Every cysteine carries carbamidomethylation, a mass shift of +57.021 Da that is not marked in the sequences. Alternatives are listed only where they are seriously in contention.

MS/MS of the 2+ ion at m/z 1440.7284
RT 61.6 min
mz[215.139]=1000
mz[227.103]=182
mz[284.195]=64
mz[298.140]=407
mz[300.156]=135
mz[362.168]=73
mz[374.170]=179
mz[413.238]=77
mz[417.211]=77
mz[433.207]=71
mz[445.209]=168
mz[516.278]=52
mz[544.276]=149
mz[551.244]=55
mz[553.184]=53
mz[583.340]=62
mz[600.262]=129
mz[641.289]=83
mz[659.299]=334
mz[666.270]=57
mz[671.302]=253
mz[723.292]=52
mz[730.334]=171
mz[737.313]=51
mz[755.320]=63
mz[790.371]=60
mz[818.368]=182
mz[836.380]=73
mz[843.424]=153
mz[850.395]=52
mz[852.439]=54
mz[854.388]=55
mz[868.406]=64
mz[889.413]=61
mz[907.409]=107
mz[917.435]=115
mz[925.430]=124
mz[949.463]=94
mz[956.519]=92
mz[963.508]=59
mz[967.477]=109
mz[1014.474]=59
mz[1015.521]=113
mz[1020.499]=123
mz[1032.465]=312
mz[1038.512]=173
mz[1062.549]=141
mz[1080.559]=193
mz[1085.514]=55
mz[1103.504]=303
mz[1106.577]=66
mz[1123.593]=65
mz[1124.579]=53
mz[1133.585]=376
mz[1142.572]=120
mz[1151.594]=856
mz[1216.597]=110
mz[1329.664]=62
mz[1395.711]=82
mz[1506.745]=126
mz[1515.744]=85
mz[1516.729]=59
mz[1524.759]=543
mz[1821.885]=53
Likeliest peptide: LIGLGEGPDDLAPFEPEAFVDALLGEPV
Assignment confidence: 90%
Modified residues: none
Monoisotopic mass: 2879.4481 Da
Cleavages seen: 10 of 27
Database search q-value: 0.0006
Species: Frankia alni
Fragment annotation: 215.139 -> y2; 1151.594 -> b12; 1524.759 -> b15; 298.140 -> int PEA; 1133.585 -> b12-H2O; 659.299 -> int PEAFVD; 671.302 -> int PFEPEA; 1080.559 -> b11; 374.170 -> int PFE; 445.209 -> int APFE; 544.276 -> int PEAFV; 1062.549 -> b11-H2O; 300.156 -> int LGE; 600.262 -> int PFEPE; 1506.745 -> b15-H2O; 967.477 -> b10; 949.463 -> b10-H2O; 1395.711 -> b14; 413.238 -> int DALL; 362.168 -> int FVD; 433.207 -> int AFVD; 1123.593 -> a12; 284.195 -> b3; 583.340 -> b6; 852.439 -> b9; 1821.885 -> b18

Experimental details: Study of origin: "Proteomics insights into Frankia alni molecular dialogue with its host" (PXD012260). Organism of origin: Frankia alni ACN14a. Conditions of this sample: strain: ACN14a. Digestion protease: trypsin. The mass spectrometer was Q Exactive.